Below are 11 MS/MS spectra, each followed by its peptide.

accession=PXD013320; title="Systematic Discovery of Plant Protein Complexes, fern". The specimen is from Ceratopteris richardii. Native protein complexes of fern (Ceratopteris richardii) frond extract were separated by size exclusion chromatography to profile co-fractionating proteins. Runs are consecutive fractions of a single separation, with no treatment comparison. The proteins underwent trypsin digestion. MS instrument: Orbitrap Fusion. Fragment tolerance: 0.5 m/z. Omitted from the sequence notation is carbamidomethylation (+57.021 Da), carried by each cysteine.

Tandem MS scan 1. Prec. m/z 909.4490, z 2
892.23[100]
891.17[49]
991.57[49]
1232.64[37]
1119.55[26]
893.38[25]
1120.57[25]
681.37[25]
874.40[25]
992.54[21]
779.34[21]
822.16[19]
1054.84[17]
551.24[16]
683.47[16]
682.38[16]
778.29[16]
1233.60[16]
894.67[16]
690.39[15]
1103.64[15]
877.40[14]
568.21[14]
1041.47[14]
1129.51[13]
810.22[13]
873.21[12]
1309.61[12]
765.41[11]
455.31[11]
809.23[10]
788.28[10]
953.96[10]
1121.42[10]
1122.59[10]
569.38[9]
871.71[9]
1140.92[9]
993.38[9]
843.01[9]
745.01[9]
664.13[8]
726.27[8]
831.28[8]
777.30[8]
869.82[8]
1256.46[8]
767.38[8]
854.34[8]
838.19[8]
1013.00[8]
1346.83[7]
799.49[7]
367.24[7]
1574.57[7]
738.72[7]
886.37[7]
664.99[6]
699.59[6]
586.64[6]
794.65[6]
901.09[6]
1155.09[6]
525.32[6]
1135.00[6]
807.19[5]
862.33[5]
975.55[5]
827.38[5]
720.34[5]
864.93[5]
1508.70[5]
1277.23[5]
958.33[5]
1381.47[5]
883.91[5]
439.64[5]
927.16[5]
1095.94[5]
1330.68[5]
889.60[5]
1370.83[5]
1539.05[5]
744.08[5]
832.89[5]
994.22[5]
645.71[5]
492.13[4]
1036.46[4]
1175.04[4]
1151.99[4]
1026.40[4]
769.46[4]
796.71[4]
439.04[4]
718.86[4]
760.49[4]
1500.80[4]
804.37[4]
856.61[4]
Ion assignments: 492.13: y4, 690.39: y6 +PT, 777.30: y7 +S, 892.23: y8 +D, 991.57: y9 +V, 1119.55: y10 +Q, 1232.64: y11 +I, 827.38: b8, 1041.47: b10 +VD, 874.40: y8-H2O, 455.31: b5-H2O, 568.21: b6-H2O, 681.37: b7-H2O, 1309.61: b13-NH3, 799.49: a8, 893.38: y8+i, 992.54: y9+i, 1233.60: y11+i
Peptide matches:
#1 ENTGAIIQVDSPTDTTR (confidence 99%)
Elemental formula: C74H124N22O31

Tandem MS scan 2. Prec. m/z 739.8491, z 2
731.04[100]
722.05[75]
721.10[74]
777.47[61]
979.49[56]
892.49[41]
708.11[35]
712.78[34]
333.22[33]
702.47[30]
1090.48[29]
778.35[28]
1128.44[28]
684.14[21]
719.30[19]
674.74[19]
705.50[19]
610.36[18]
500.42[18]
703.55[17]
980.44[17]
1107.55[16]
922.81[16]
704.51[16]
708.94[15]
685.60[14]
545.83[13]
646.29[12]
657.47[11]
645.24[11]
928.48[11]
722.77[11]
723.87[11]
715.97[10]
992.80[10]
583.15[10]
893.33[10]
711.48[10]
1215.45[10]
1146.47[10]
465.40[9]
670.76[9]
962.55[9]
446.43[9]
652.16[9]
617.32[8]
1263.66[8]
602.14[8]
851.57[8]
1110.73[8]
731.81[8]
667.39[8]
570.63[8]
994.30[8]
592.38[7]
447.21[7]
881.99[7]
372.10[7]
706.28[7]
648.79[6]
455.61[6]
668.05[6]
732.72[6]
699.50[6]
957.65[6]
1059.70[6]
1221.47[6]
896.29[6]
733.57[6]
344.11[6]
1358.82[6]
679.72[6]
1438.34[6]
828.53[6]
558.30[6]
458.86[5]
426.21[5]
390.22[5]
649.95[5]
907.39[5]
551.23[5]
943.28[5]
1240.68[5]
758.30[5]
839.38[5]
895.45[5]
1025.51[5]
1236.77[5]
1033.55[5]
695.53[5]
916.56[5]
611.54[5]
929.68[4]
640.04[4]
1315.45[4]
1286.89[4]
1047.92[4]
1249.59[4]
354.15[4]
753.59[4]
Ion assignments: 333.22: y3 +SAR, 446.43: y4 +L, 777.47: y7 +PM[Oxidation]S, 892.49: y8 +D, 979.49: y9 +S, 1107.55: y10 +Q, 372.10: b4, 500.42: b5 +Q, 702.47: b7 +SD, 1033.55: b10 +PM[Oxidation]S, 1146.47: b11 +L, 962.55: y9-NH3, 354.15: b4-H2O, 928.48: b9-H2O, 731.04: prec-H2O(2+), 703.55: b7+i, 778.35: y7+i, 893.33: y8+i, 929.68: b9-H2O+i, 980.44: y9+i
Peptide matches:
#1 LGSNQSDPM[Oxidation]SLSAR (confidence 99%)
Elemental formula: C58H99N19O24S

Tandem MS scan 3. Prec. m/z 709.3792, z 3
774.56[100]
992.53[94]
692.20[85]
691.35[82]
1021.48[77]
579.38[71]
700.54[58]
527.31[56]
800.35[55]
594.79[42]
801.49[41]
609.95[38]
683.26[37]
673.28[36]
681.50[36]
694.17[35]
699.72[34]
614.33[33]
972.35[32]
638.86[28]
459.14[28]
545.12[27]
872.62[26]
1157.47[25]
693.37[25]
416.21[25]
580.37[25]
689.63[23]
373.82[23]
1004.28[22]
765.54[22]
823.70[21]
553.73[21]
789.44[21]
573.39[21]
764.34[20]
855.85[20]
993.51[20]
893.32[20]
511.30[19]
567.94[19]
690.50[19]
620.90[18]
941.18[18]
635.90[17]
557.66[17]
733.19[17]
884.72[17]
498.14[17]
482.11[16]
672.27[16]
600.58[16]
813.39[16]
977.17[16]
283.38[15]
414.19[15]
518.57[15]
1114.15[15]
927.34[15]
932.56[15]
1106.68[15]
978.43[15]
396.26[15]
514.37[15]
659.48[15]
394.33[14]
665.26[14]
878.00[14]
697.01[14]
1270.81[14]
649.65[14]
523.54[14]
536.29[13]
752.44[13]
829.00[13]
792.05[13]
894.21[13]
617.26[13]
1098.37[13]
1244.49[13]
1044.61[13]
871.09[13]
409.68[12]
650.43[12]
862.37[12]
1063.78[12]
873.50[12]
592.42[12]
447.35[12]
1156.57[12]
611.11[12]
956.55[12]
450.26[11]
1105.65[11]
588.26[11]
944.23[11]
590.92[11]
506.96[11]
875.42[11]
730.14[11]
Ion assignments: 416.21: y4, 579.38: y5 +Y, 764.34: y7 +NA, 893.32: y8 +E, 1021.48: y9 +Q, 567.94: y10(2+) +I, 800.35: y15(2+), 978.43: y18(2+) +ENL, 414.19: b4, 527.31: b5 +L, 992.53: b10, 1105.65: b11 +I, 617.26: b12(2+) +Q, 774.56: b15(2+) +ENA, 855.85: b16(2+) +Y, 884.72: b17(2+) +G, 941.18: b18(2+) +L, 875.42: y8-H2O or b17-H2O(2+), 580.37: y5+i, 894.21: y8+i, 993.51: b10+i
Peptide matches:
#1 IGENLPSPLAIQENAYGLAR (confidence 99%)
Elemental formula: C94H152N26O30

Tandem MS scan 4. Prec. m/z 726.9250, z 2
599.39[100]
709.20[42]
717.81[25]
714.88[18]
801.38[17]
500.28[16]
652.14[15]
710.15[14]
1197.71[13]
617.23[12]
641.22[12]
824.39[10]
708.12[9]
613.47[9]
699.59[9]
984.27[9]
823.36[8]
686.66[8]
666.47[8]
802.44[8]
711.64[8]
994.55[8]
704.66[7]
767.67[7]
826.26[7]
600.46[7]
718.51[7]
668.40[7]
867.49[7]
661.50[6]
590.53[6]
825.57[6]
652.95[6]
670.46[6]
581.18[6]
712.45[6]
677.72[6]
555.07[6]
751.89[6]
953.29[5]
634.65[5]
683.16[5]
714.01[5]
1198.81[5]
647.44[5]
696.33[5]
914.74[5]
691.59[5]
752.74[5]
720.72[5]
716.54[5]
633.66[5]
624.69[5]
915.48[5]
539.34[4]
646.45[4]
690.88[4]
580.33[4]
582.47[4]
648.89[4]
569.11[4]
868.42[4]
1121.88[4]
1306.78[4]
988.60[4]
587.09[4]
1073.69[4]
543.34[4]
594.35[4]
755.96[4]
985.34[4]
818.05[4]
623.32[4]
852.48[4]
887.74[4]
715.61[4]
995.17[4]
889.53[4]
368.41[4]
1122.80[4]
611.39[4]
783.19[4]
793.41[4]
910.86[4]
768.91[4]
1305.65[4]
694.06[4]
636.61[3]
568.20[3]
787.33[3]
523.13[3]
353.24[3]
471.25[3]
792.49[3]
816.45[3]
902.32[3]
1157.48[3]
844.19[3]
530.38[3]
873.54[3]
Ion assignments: 530.38: y5, 617.23: y6 +S, 801.38: y8 +AI, 1197.71: y12, 599.39: y12(2+), 353.24: b4, 539.34: b6 +DA, 652.14: b7 +I, 1306.78: b14, 717.81: prec-H2O(2+), 652.95: b7+i, 802.44: y8+i, 1198.81: y12+i
Peptide matches:
#1 VGVPDAIAISQAAIK (confidence 99%)
Elemental formula: C65H113N17O20

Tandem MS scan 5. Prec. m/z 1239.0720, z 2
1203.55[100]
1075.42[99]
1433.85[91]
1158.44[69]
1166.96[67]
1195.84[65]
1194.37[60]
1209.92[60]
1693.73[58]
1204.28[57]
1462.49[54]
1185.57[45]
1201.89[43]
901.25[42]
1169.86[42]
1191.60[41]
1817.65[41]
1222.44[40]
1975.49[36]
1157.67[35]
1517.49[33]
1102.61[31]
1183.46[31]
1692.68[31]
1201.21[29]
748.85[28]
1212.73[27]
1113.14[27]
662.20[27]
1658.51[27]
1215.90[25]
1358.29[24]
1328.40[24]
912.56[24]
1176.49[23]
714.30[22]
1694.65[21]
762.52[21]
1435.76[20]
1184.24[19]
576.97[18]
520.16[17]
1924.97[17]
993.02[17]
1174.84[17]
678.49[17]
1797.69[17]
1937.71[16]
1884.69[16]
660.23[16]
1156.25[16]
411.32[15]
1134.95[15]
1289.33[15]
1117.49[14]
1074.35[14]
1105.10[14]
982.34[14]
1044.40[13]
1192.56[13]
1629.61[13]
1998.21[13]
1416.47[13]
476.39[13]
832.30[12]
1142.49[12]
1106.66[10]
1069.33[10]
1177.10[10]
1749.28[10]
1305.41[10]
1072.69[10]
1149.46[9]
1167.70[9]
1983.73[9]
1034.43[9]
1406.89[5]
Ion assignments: 476.39: y4, 662.20: y6 +SV, 832.30: y8 +AV, 1433.85: y14, 1692.68: y16 +MQ, 1937.71: y19 +SSA, 1174.84: y23(2+), 411.32: b4, 714.30: b7 +ESS, 1044.40: b10 +AMQ, 1416.47: b13 +DQE, 1142.49: b11-NH3, 1797.69: b18-H2O, 1884.69: b19-H2O
Peptide matches:
#1 EPIAESSAMQDQEGATAVSVEEAK (confidence 90%)
Elemental formula: C101H165N27O43S

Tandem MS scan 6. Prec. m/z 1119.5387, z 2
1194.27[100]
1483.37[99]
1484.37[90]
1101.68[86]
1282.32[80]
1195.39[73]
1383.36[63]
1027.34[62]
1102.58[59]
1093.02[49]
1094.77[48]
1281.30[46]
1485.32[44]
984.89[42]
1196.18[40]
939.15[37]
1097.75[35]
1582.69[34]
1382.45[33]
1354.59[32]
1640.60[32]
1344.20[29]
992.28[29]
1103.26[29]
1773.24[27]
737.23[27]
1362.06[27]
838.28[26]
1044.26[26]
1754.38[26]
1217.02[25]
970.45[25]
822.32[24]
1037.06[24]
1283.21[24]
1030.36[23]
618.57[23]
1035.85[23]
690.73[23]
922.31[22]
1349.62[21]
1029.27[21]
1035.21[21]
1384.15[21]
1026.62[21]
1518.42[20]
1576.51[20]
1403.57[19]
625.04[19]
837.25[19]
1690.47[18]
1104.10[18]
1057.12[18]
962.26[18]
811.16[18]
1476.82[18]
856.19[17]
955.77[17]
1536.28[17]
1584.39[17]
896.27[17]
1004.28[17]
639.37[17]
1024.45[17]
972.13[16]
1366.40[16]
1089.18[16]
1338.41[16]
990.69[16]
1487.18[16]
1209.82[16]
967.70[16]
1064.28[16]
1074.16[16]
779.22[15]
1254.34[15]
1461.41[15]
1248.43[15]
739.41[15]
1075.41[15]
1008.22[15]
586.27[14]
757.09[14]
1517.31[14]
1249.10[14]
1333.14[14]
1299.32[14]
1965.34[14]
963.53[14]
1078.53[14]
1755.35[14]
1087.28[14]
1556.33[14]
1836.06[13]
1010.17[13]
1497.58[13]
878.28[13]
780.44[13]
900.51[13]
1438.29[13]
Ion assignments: 837.25: y9, 1194.27: y12 +PM[Oxidation]I, 1281.30: y13 +S, 1382.45: y14 +T, 1483.37: y15 +T, 1582.69: y16 +V, 962.26: y20(2+), 856.19: b10, 1044.26: b12 +TS, 737.23: b9-H2O, 838.28: b10-H2O, 939.15: b11-H2O, 1027.34: b12-NH3, 1195.39: y12+i, 1484.37: y15+i
Peptide matches:
#1 GLSGGLNGVTTSPM[Oxidation]IDGGAFDGAK (confidence 90%)
Elemental formula: C94H152N26O35S

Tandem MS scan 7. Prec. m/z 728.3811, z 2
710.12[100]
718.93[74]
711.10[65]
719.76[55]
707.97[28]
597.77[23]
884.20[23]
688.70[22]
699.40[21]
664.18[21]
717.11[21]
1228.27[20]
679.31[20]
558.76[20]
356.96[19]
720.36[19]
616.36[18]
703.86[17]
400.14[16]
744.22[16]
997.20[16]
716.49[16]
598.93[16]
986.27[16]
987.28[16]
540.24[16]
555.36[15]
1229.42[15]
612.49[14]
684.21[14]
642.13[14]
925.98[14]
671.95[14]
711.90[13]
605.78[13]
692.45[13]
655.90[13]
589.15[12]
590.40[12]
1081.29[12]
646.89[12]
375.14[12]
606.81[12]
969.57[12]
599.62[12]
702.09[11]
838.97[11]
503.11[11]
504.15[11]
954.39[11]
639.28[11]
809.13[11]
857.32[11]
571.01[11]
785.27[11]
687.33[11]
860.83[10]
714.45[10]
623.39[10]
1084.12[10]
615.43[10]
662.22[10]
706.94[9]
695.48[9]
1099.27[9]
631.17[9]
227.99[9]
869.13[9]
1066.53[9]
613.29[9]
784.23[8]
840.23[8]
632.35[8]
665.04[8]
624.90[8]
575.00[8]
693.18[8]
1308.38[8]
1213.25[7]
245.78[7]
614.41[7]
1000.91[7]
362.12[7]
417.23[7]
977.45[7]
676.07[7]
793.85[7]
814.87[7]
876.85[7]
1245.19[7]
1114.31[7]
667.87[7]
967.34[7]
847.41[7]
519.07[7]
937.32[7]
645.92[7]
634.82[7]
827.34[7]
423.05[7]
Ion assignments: 375.14: y3 +EAR, 503.11: y4 +Q, 616.36: y5 +L, 744.22: y6 +Q, 986.27: y8 +NQ, 1099.27: y9 +L, 1228.27: y10 +E, 227.99: b2 +VQ, 356.96: b3 +E, 840.23: b7, 1081.29: b9 +LQ, 718.93: prec-H2O(2+), 1229.42: y10+i
Peptide matches:
#1 VQELNQQLQEAR (confidence 99%)
Elemental formula: C60H102N20O22

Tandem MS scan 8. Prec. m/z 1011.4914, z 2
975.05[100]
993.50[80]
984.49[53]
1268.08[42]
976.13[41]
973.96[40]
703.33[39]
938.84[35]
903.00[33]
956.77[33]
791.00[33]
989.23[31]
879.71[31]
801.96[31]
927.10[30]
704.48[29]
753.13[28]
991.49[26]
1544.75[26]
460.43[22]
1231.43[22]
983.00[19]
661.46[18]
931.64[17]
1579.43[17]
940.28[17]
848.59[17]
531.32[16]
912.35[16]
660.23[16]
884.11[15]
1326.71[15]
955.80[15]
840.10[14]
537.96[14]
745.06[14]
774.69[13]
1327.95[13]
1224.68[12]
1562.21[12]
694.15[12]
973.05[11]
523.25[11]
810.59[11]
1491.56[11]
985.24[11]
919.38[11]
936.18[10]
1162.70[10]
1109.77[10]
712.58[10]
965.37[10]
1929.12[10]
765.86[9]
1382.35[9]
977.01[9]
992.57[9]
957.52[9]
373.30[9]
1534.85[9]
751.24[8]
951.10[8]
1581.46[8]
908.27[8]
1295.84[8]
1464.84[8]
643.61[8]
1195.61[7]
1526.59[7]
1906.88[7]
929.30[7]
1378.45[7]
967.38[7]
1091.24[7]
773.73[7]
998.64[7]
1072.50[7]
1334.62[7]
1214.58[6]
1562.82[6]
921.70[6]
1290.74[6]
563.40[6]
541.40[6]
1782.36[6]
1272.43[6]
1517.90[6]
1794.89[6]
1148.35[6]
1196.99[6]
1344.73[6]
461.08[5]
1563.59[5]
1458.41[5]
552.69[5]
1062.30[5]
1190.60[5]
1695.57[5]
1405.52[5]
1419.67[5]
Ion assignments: 531.32: y5, 660.23: y6 +E, 537.96: y10(2+), 1290.74: y12 +ES, 1419.67: y13 +E, 1534.85: y14 +D, 1148.35: b11, 1491.56: b14 +TIE, 1562.82: b15 +A, 957.52: y9-H2O, 1231.43: b12-H2O, 1344.73: b13-H2O, 1544.75: b15-H2O, 373.30: a4, 1334.62: a13, 460.43: y4 or a5
Peptide matches:
#1 SLSLSDEESVTTIEAPSEK (confidence 99%)
Elemental formula: C84H140N20O37

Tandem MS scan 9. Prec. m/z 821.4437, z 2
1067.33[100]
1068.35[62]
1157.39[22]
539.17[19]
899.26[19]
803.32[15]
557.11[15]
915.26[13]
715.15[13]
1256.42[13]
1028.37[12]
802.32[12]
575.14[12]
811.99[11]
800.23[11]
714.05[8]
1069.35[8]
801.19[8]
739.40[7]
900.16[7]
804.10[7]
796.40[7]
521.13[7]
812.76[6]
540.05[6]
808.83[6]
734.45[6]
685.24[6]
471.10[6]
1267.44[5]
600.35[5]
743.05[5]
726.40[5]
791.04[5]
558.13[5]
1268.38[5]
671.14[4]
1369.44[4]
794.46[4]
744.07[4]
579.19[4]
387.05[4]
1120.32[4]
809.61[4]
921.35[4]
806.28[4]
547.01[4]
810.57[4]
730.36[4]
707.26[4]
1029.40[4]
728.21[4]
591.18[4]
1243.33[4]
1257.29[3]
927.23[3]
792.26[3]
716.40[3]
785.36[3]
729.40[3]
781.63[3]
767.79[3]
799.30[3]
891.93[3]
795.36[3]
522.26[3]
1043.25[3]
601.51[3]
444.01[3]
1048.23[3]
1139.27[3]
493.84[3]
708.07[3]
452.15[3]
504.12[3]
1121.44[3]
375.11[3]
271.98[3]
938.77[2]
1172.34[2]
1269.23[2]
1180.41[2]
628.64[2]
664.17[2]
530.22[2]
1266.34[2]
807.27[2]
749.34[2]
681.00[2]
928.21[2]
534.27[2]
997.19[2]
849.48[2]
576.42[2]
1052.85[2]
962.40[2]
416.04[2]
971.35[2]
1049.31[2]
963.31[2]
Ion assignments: 715.15: y7, 802.32: y8 +S, 899.26: y9 +P, 1067.33: y11 +PA, 1180.41: y12 +L, 1267.44: y13 +S, 375.11: b4, 575.14: b6 +SL, 743.05: b8 +PA, 927.23: b10 +PS, 444.01: b5-H2O, 557.11: b6-H2O, 558.13: b6-H2O+i, 900.16: y9+i, 928.21: b10+i, 1068.35: y11+i, 1268.38: y13+i
Peptide matches:
#1 SSLSSLPAPSPGTATLR (confidence 90%)
Elemental formula: C70H120N20O25

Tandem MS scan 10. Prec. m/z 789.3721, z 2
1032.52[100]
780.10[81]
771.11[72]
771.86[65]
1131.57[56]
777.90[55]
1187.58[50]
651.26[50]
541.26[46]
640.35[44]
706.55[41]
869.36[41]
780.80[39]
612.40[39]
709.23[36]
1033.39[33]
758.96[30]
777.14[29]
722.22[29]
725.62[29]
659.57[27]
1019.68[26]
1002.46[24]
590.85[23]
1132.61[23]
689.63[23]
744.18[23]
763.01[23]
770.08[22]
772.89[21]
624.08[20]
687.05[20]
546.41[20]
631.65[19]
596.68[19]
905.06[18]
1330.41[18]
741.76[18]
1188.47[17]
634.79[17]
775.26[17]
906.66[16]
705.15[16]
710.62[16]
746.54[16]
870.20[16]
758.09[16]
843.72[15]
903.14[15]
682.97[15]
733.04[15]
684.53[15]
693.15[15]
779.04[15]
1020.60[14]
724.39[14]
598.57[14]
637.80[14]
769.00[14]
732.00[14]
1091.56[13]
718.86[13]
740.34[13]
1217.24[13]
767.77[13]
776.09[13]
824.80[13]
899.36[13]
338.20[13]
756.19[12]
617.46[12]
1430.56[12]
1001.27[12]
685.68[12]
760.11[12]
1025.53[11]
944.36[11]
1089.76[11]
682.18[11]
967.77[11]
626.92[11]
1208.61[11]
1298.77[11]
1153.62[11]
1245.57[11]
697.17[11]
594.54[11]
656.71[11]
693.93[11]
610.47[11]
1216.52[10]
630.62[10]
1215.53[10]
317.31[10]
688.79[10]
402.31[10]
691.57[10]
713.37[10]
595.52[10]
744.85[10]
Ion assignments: 706.55: y6, 869.36: y7 +Y, 1032.52: y8 +Y, 1131.57: y9 +V, 546.41: b5, 709.23: b6 +Y, 1215.53: b10, 780.10: prec-H2O(2+), 870.20: y7+i, 1033.39: y8+i, 1132.61: y9+i
Peptide matches:
#1 ADFIVYYEDVDTK (confidence 99%)
Elemental formula: C73H104N14O25

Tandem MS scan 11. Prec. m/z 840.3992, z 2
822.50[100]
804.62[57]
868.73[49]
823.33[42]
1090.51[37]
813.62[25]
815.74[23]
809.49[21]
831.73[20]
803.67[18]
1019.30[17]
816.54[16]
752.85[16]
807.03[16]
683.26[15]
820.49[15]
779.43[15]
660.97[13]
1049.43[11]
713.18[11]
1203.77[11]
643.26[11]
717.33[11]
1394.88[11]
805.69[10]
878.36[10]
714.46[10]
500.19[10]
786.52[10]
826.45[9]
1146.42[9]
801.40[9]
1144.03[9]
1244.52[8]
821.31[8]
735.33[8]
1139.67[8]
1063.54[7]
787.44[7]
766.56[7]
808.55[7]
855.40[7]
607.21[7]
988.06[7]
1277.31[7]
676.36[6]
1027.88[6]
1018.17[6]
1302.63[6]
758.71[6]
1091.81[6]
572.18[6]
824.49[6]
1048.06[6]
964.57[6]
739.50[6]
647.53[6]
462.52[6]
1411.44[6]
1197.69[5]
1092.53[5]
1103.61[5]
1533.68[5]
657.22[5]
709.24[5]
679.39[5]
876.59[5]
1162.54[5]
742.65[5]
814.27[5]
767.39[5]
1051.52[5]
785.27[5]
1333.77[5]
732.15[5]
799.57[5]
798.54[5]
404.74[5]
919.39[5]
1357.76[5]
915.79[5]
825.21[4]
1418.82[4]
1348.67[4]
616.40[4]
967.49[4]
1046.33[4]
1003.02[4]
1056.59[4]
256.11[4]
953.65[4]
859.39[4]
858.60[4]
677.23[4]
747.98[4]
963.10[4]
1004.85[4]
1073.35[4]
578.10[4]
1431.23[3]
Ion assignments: 717.33: y7, 804.62: y8 +S, 1019.30: y10 +SQ, 1090.51: y11 +A, 1348.67: y13 +EE, 660.97: b6, 1162.54: b11, 1533.68: b15, 500.19: y5-H2O, 643.26: b6-H2O, 859.39: b8-NH3, 805.69: y8+i
Peptide matches:
#1 SMLEEASQSQANGSLK (confidence 99%)
Elemental formula: C67H114N20O28S